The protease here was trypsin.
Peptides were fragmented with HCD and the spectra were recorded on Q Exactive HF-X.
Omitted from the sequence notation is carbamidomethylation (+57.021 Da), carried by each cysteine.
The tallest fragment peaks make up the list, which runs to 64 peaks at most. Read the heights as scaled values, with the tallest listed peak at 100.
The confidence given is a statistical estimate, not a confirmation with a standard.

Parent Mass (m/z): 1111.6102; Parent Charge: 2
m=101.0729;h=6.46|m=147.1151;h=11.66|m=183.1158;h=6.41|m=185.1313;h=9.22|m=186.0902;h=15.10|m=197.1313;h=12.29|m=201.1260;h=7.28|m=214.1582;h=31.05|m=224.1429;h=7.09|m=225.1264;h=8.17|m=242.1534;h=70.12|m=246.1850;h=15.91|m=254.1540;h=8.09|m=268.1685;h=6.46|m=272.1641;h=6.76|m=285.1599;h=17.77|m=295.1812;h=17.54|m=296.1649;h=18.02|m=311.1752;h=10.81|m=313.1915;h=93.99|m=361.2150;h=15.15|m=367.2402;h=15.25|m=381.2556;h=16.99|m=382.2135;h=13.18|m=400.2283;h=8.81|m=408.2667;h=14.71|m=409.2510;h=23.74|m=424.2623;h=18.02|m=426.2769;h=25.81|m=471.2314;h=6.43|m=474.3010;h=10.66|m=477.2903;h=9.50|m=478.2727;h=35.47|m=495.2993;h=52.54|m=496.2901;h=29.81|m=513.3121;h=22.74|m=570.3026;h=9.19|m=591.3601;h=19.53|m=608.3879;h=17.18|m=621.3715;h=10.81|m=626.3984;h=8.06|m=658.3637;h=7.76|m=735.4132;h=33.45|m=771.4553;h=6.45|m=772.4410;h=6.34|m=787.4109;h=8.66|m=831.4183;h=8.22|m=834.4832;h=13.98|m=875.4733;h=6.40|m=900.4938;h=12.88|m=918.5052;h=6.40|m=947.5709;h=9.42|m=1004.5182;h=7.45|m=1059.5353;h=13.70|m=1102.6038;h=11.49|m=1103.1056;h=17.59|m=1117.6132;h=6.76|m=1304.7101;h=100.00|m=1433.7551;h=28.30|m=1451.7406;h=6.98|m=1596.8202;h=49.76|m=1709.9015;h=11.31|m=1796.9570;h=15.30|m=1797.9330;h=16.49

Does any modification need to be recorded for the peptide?
No, nothing to report.

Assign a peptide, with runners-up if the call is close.
QLALSIYEPEMLVNFIDVK
How sure: 0.99

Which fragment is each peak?
* 101.07 = a1
* 147.12 = y1
* 183.12 = LS-H2O internal
* 185.13 = LA internal
* 201.13 = LS internal
* 214.16 = a2
* 224.14 = b2-H2O
* 225.13 = b2-NH3
* 242.15 = b2
* 246.19 = y2
* 254.15 = ALS-H2O internal
* 272.16 = ALS internal
* 295.18 = b3-H2O
* 296.16 = b3-NH3
* 313.19 = b3
* 361.22 = y3
* 408.27 = b4-H2O
* 409.25 = b4-NH3
* 426.28 = b4
* 471.23 = PEML internal
* 474.30 = y4
* 495.30 = b5-H2O
* 513.31 = b5
* 570.30 = PEMLV internal
* 608.39 = b6-H2O
* 621.37 = y5
* 626.40 = b6
* 735.41 = y6
* 771.46 = b7-H2O
* 772.44 = b7-NH3
* 834.48 = y7
* 900.49 = b8-H2O
* 918.51 = b8
* 947.57 = y8
* 1102.60 = parent-H2O(2+)
* 1103.11 = parent-H2O(2+) iso1
* 1304.71 = y11
* 1433.76 = y12
* 1596.82 = y13
* 1709.90 = y14